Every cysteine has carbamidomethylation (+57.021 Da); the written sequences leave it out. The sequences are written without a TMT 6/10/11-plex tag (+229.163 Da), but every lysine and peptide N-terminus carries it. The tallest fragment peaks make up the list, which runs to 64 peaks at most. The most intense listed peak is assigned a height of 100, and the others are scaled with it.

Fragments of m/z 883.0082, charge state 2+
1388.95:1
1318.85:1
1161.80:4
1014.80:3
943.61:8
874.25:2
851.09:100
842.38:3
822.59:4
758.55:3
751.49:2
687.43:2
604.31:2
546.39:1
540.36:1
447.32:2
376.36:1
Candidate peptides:
1. M[Oxidation]NIFAPNSVVAK: 0.99
Chemical formula: C74[13C]8H135N17[15N]2O21S | Precursor error: +0.5 ppm | Bond coverage: 6 of 11 | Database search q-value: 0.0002 | Protein: 60S ribosomal protein L18a (PAPYR_6973, A0ABQ8UL49) | Protein positions: 25-36 | Precursor neutral mass: 1764.002 Da | Residues the ladder does not order: M1-I3, P6-V9
Identified fragments:
943.61  y7+
822.59  b5+
1161.80  y9+
1014.80  y8+
447.32  y2+
751.49  b4+
376.36  y1+
546.39  y3+
1318.85  b10+

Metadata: Species of origin: Paratrimastix pyriformis. Recorded for this sample: material: cells; tmt channels: differential centrifugation subcellular fractions (LOPIT). The enzyme used for digestion was trypsin. MS instrument: Orbitrap Fusion | fragmentation: CID. Fragment masses are of low resolution, good to about 0.5 m/z.